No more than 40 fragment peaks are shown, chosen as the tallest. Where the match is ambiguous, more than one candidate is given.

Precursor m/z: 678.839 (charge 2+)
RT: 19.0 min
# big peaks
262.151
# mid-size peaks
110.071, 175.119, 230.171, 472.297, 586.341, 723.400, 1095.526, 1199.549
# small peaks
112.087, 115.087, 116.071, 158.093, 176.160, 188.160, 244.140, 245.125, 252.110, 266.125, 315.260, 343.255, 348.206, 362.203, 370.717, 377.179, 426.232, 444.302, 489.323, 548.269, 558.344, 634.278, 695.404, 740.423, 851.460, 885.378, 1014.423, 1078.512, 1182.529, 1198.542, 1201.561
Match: [TMT6plex]-LENHQEN[Deamidated]SR
How sure: 99%
Other candidates: none in contention
Modifications: a TMT 6/10/11-plex tag on the N-terminus and deamidation on N7 | Chemical formula: C52[13C]4H90N17[15N]O21 | Calculated mass: 1355.6632 Da | Share of listed intensity explained: 86% | Bond coverage: 8 of 8 | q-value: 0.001 | Protein: Cell growth-regulating nucleolar protein (LYAR, Q9NX58) | Protein positions: 208-216 | Residues the ladder does not order: none
Assigned peaks:
  110.071 immonium H
  112.087 immonium R-NH3
  158.093 y1-NH3
  175.119 y1
  230.171 whole tag
  244.140 y2-H2O
  245.125 y2-NH3
  252.110 int NH
  262.151 y2
  266.125 int HQ
  315.260 a1
  343.255 b1
  362.203 b4++
  377.179 y3
  426.232 b5++
  444.302 a2
  472.297 b2
  548.269 b7++
  558.344 a3
  586.341 b3
  634.278 y5
  695.404 a4
  723.400 b4
  851.460 b5
  885.378 y7
  1014.423 y8
  1078.512 b7-NH3
  1095.526 b7

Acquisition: The sample was prepared from Homo sapiens. Proteolysis: trypsin. Instrument: LTQ Orbitrap, HCD.